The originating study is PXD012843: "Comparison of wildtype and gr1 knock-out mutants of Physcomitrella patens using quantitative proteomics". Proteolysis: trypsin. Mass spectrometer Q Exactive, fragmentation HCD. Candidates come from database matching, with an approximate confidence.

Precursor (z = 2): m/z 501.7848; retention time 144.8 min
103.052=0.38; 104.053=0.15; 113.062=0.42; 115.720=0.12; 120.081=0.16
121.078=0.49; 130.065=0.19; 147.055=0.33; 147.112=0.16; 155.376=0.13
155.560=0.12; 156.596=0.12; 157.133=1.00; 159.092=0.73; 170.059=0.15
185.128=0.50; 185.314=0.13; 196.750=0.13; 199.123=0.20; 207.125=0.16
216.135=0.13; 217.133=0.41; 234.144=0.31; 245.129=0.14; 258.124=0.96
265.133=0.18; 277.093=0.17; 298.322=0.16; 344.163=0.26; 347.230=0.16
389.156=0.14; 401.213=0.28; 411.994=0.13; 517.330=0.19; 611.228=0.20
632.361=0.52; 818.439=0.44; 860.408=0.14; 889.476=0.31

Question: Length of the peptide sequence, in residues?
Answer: 9 residues long.

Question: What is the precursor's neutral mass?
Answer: The expression (m/z − 1.00728) × 2 evaluates to 1001.555 Da.

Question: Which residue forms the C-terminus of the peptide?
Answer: K = lysine.

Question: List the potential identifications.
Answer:
#1 LAWDGLLSK (prob. 99%)

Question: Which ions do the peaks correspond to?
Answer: 147.112 y1; 157.133 a2; 159.092 immonium W; 185.128 b2; 216.135 y2-H2O; 234.144 y2; 258.124 internal AW; 347.230 y3; 401.213 y7-NH3++; 517.330 y5; 632.361 y6; 818.439 y7; 889.476 y8